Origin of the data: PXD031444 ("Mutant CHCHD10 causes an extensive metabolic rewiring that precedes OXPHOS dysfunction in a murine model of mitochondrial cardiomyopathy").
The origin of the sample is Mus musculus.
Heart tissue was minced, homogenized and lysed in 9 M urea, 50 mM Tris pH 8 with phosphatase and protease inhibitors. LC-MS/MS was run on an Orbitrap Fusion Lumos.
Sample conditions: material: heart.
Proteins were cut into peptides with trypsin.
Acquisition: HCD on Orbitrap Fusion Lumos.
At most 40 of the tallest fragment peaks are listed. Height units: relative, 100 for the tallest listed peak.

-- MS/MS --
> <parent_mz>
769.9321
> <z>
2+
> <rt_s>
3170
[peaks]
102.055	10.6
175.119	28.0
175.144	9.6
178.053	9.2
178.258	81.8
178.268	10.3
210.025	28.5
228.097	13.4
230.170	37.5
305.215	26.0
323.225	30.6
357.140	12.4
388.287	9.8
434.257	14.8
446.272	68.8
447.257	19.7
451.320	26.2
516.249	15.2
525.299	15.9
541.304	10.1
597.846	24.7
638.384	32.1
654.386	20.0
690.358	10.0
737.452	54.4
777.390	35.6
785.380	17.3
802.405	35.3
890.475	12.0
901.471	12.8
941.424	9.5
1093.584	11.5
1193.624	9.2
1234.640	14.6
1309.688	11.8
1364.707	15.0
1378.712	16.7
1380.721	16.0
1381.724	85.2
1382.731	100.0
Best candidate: [TMTpro]-GYLVPSGDLSAR
Assignment confidence: 0.90
Modified residues: a TMTpro tag on the N-terminus
Chemical formula: C62[13C]7H112N16[15N]2O21
Monoisotopic mass: 1537.8425 Da
Precursor mass error: +4.6 ppm
Intensity explained: 31%
Bond coverage: 5 of 11
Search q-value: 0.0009
Protein's organism: Mus musculus
Measured neutral mass: 1537.850 Da
Residues the ladder does not order: G1-Y2, P5-D8, L9-A11
Marked peaks: 175.119 -> y1 | 305.215 -> whole tag | 357.140 -> internal PSGD | 446.272 -> y4 | 525.299 -> b2 | 638.384 -> b3 | 737.452 -> b4 | 785.380 -> y8-17 | 802.405 -> y8 | 901.471 -> y9 | 1093.584 -> b8